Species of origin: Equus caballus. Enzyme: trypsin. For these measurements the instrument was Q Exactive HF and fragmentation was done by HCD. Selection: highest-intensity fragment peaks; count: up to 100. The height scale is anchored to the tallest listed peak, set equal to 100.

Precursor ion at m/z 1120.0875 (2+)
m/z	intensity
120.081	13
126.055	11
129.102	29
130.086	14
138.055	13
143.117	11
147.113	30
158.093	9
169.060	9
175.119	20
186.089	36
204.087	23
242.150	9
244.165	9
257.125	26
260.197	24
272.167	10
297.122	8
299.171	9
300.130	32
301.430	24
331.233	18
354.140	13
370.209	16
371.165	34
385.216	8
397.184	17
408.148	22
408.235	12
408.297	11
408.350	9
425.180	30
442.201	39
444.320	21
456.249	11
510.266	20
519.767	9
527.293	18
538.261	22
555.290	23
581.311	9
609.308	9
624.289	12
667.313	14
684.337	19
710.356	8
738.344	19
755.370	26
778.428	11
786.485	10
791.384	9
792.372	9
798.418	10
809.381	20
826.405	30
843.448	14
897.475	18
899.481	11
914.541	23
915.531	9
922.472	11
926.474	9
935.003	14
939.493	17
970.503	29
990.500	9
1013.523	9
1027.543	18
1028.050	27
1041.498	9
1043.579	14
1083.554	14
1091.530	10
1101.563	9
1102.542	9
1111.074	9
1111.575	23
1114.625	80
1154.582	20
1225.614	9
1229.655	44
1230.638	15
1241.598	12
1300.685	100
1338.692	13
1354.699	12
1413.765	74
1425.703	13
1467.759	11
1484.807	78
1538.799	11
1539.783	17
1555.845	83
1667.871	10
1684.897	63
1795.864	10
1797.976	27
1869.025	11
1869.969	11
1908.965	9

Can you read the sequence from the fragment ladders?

With m/z 1120.0875 and charge 2+, the precursor has a neutral mass of 2238.160 Da.

y series, reading in from the C-terminus, initial value water plus a proton (19.018):
y1 147.113: +128.095 = K
y2 260.197: +113.084 = L/I
y3 331.233: +71.036 = A
y4 444.320: +113.087 = L/I
y ion 786.485: +342.165 = a gap that may be R + W (this step gives no order)
y ion 914.541: +128.056 = Q
y ion 1043.579: +129.038 = E
y ion 1114.625: +71.046 = A
y ion 1229.655: +115.030 = D
y ion 1300.685: +71.030 = A
y ion 1413.765: +113.080 = L/I
y ion 1484.807: +71.042 = A
y ion 1555.845: +71.038 = A
y ion 1684.897: +129.052 = E
y ion 1797.976: +113.079 = L/I
y ion 1869.025: +71.049 = A
From: last y ion; to: whole peptide (MH+); difference: 370.14 = residues not identified by this step

b-ion series, N-terminus onward, starting at 1.007 (a proton):
b2 186.089: +185.082 = a gap that may be A + N, or G + Q (this step gives no order)
b3 300.130: +114.041 = N
b4 371.165: +71.035 = A
b5 442.201: +71.036 = A
b6 555.290: +113.089 = L/I
b7 684.337: +129.047 = E
b8 755.370: +71.033 = A
b9 826.405: +71.035 = A
b10 939.493: +113.088 = L/I
b ion 1795.864: +856.371 = residues not identified by this step
b ion 1908.965: +113.101 = L/I
End of the b ladder to MH+ - H2O: 312.19 = a mass that would fit R + R

Putting the steps together: <185.082>NAALEAALADAEQ<342.165>LALK. This is not a full sequence. Any L could be I.

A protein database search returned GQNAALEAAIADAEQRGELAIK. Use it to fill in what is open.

185.082 = GQ (calculated 185.080)
342.165 = RGE (calculated 342.165)
The peptide's calculated mass is 2238.160 Da.

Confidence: confident, 99%
Peak annotations:
y1-H2O+	129.102
y1-NH3+	130.086
y1+	147.113
a2+	158.093
b2-NH3+	169.060
b2+	186.089
internal NAA	257.125
y2+	260.197
b3+	300.130
y3+	331.233
b4-NH3+	354.140
internal NAAL	370.209
b4+	371.165
b5-NH3+	425.180
b5+	442.201
y4+	444.320
a6+	527.293
b6-NH3+	538.261
b6+	555.290
b7-NH3+	667.313
b7+	684.337
b8-NH3+	738.344
b8+	755.370
y15++	778.428
y7+	786.485
b9-NH3+	809.381
b9+	826.405
y17++	899.481
y8+	914.541
b10-NH3+	922.472
y18++	935.003
b10+	939.493
b20++	990.500
y20++	1027.543
y20++ isotope	1028.050
y9+	1043.579
p-H2O++	1111.074
p-NH3++	1111.575
y10+	1114.625
y11+	1229.655
y12+	1300.685
y13+	1413.765
y14-NH3+	1467.759
y14+	1484.807
y15-NH3+	1538.799
y15+	1555.845
y16-NH3+	1667.871
y16+	1684.897
b18+	1795.864
y17+	1797.976
y18+	1869.025
b19+	1908.965